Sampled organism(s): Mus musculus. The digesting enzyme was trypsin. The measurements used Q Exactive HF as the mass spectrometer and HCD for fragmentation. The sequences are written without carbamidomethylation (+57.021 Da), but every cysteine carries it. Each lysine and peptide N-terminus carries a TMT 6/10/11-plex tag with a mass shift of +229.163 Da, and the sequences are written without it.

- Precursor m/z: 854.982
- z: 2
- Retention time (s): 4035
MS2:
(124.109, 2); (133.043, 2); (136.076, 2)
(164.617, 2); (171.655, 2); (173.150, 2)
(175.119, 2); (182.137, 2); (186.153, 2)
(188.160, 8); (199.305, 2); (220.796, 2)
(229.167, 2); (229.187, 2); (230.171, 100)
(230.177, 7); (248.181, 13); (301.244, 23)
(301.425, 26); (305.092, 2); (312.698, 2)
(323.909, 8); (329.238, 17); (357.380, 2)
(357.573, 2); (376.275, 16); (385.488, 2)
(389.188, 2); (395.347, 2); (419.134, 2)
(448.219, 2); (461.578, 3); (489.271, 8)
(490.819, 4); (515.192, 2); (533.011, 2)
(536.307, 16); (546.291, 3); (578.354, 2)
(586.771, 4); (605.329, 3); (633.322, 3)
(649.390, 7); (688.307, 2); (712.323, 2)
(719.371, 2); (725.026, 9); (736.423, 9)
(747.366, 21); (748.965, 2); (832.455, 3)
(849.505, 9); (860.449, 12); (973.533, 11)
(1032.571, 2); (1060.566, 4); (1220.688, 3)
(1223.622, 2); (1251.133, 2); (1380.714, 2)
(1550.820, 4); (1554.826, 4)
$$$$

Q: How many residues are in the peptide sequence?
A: 11 residues long.

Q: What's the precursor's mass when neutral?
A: Take the m/z, subtract 1.00728, multiply what remains by 2, and you get 1707.949 Da.

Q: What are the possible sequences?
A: VCGSNLLSICK
Probability: 99%

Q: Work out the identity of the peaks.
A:
m/z 376.275: y1
m/z 536.307: y2
m/z 649.390: y3
m/z 736.423: y4
m/z 849.505: y5
m/z 1220.688: y9
m/z 1380.714: y10
m/z 329.238: b1
m/z 489.271: b2
m/z 546.291: b3
m/z 633.322: b4
m/z 747.366: b5
m/z 860.449: b6
m/z 973.533: b7
m/z 1060.566: b8
m/z 301.244: a1
m/z 605.329: a4
m/z 719.371: a5
m/z 832.455: a6
m/z 1032.571: a8
m/z 305.092: int(CGS)
m/z 419.134: int(CGSN)
m/z 133.043: immonium C(cam)
m/z 230.171: tag ion

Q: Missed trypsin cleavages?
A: No.